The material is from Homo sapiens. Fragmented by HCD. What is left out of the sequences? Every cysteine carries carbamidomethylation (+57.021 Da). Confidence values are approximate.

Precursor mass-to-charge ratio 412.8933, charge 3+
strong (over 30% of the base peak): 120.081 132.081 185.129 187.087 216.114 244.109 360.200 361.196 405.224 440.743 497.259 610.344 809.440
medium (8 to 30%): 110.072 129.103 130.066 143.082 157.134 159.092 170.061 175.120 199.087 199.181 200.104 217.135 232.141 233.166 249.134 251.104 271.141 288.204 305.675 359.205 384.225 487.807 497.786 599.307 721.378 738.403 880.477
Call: GWLAAQLHQGR
P(correct): 99%
Formula: C55H85N19O14; Monoisotopic mass: 1235.6523 Da; Explained intensity: 69%; Bonds covered: 9 of 10; Protein match: Transforming growth factor beta activator LRRC32 (LRRC32, Q14392); Location: 579-589; Organism: Homo sapiens; Measured neutral mass: 1235.658 Da; Residues the ladder does not order: G1-W2
Fragment annotation:
- y1, 175.120
- y2, 232.141
- y3, 360.200
- y4, 497.259
- y4^2+, 249.134
- y5, 610.344
- y5^2+, 305.675
- y6, 738.403
- y7, 809.440
- y7^2+, 405.224
- y8, 880.477
- y8^2+, 440.743
- b2, 244.109
- y6-NH3, 721.378
- y6-NH3^2+, 361.196
- a2, 216.114
- int AA, 143.082
- int LA-CO, 157.134
- int LA, 185.129
- int AQ, 200.104
- int AAQ, 271.141
- int LAAQ, 384.225
- imm(H), 110.072
- imm(W), 159.092